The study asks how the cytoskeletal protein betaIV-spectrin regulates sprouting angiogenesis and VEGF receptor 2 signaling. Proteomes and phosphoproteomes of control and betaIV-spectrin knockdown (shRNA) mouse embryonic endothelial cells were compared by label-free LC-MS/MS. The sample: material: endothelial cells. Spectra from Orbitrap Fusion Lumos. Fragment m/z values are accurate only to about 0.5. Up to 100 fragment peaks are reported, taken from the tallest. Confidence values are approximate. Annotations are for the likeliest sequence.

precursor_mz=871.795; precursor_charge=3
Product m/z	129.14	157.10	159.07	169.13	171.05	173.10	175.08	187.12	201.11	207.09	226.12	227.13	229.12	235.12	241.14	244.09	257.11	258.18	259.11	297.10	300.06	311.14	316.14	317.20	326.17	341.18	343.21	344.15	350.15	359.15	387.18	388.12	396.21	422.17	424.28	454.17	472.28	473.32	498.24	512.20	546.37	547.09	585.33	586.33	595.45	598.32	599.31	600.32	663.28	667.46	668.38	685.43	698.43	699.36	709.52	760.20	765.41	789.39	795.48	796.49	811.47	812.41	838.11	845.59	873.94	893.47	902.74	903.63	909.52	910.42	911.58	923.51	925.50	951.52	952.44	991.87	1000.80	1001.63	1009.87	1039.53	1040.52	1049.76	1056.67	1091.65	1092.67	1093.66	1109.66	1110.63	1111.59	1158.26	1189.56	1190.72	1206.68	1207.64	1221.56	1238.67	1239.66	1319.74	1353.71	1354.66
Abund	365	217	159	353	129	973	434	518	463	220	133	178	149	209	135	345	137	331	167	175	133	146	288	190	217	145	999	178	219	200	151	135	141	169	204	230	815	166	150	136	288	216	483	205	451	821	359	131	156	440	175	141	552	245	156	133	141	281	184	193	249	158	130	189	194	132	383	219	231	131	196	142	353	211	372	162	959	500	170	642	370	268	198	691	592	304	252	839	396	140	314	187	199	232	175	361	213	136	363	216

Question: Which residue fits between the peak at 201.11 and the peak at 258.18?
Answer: The spacing comes out at 57.07. That corresponds to glycine (G), residue mass 57.02.

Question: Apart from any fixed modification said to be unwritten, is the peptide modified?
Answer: Yes, it has phosphorylation on S20.

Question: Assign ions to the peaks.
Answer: 157.10 = y1-H2O, 173.10 = a2, 175.08 = y1, 201.11 = b2, 229.12 = y2-NH3, 258.18 = b3, 300.06 = y3-NH3 or y6++, 387.18 = b4, 598.32 = y6, 599.31 = y6 13C, 709.52 = y13++, 765.41 = y7, 795.48 = y8-H3PO4, 838.11 = y16++, 845.59 = y17-H3PO4++, 893.47 = y8, 902.74 = y19-H3PO4++, 925.50 = b19++, 951.52 = y19++, 1000.80 = y21-H3PO4++ or y20++, 1049.76 = y21++, 1091.65 = y11-H3PO4, 1158.26 = y24-H3PO4++, 1189.56 = y11, 1190.72 = y11 13C, 1206.68 = y12-H3PO4, 1319.74 = y13-H3PO4

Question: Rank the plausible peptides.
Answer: SLGEEPVGGLGSLLDPAKKS(+79.97)PIAAAR
P(correct): 0.99

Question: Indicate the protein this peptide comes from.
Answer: SH3 and multiple ankyrin repeat domains protein 3 (Shank3, Q4ACU6), residues 1510 to 1535.

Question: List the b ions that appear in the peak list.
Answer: b2, b3, b4 and b19.

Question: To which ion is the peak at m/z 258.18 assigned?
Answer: Peak m/z 258.18 -> b3: the first 3 residues (SLG), charge 1+.

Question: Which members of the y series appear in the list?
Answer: y1, y6, y7, y8, y11, y13, y16, y19 and y21.